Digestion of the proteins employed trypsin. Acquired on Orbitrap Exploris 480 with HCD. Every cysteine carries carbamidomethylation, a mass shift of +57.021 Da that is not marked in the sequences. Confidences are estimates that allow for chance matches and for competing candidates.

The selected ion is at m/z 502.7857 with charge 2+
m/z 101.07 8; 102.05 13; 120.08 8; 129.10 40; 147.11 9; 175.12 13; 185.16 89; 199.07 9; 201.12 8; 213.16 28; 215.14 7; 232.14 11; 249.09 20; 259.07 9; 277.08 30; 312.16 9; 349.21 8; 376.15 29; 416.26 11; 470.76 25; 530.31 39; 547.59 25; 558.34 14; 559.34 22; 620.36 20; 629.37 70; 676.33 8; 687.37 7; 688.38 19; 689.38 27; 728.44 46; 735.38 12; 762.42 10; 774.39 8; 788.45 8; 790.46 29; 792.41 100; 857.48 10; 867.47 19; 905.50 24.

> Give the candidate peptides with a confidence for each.
VLGN[+0.9840]GTLTTK (confidence 99%)

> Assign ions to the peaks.
y1 147.11 | y3 349.21 | y6 620.36 | y7 735.38 | y8 792.41 | y9 905.50 | b2 213.16 | y1-H2O 129.10 | y8-H2O 774.39 | a2 185.16

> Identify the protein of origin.
Large ribosomal subunit protein uL15 (rplO, A0A139L2T5, Bacteroides intestinalis), residues 113 to 122.

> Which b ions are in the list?
b2.

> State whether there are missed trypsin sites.
Zero.

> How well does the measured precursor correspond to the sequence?
The theoretical value, m/z 502.7848, yields a relative error of +1.9 ppm.